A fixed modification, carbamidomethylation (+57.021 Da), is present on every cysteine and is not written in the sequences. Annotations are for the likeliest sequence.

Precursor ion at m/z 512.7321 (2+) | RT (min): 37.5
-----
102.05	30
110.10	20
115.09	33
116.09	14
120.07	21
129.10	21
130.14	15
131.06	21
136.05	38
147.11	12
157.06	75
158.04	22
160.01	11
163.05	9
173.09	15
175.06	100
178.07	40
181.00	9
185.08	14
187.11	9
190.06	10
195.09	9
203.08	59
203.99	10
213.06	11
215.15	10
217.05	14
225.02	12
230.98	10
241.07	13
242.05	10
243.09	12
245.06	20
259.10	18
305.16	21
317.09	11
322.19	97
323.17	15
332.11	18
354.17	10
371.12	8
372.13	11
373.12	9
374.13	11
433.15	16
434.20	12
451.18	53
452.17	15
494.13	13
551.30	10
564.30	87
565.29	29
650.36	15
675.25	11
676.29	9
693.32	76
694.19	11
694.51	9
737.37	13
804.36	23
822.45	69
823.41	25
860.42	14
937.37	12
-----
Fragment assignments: y2 +FR = 322.19, y3 +E = 451.18, y4 +L = 564.30, y5 +E = 693.32, y6 +E = 822.45, y7 +D = 937.37, b2 +SD = 203.08, b3 +E = 332.11, y1-H2O = 157.06, y2-NH3 = 305.16, y6-H2O = 804.36, b2-H2O = 185.08, a2 or y1 = 175.06, a4 or y3-H2O = 433.15, a6 or y5-H2O = 675.25, imm(F) = 120.07, y3+i = 452.17, y4+i = 565.29, y5+i = 694.19, y6+i = 823.41
Peptide: SDEELEFR
Confidence in the match: very high
PTMs: none
Error: -1.2 ppm
Matched intensity: 56%
Bonds covered: 6 of 7
Peptide ends: one end was not made by the enzyme
Order not fixed by the main ion series: F7-R8

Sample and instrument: The sample was digested using trypsin. The method of fragmentation was HCD. Fragment m/z values are accurate only to about 0.5.